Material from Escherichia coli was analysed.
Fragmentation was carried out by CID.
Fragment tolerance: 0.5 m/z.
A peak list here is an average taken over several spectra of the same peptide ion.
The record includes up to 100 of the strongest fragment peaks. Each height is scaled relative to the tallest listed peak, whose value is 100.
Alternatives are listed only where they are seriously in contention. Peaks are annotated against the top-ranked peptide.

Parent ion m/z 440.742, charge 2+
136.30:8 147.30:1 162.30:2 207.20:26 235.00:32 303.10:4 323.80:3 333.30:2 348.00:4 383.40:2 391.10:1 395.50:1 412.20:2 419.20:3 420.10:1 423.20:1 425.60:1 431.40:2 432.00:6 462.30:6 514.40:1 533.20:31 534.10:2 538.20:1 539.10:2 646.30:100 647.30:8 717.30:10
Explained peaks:
207.20 a2
235.00 b2
323.80 y6(2+)
333.30 y3
348.00 b3
419.20 b4
462.30 y4
533.20 y5
534.10 y5 M+1
646.30 y6
647.30 y6 M+1
717.30 y7
Candidate peptides:
1. YALAESVK	0.99
Elemental formula: C40H65N9O13; Calculated monoisotopic mass: 879.4702 Da; Species: Escherichia coli